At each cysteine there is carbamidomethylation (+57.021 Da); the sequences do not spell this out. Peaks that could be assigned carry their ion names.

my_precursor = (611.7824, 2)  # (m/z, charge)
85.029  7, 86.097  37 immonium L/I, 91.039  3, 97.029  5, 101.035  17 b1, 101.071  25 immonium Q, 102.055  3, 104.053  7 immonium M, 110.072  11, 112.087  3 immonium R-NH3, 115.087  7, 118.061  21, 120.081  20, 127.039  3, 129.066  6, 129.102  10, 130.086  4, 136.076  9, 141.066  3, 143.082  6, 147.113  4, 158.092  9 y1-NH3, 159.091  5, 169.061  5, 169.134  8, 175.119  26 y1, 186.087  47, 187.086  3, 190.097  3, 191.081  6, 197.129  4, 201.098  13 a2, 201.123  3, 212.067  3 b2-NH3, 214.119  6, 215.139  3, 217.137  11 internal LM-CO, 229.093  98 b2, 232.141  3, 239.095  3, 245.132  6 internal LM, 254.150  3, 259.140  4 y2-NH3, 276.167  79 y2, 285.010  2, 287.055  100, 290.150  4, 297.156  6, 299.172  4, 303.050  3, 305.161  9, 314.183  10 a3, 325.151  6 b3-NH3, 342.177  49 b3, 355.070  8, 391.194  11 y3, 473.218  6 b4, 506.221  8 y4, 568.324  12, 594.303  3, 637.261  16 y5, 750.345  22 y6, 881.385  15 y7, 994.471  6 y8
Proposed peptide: [Carbamyl]-GQLMLMDDTR - 0.85
Mods: carbamylation on the N-terminus
Molecular formula: C48H83N15O18S2
Calculated monoisotopic mass: 1221.5482 Da
Intensity explained: 57%
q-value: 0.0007
Order not shown by the fragments: none

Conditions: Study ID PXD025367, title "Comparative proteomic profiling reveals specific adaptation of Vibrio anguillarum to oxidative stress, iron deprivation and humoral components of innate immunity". Species of origin: Vibrio anguillarum. The proteins underwent trypsin digestion. Spectra were recorded on Q Exactive using HCD fragmentation.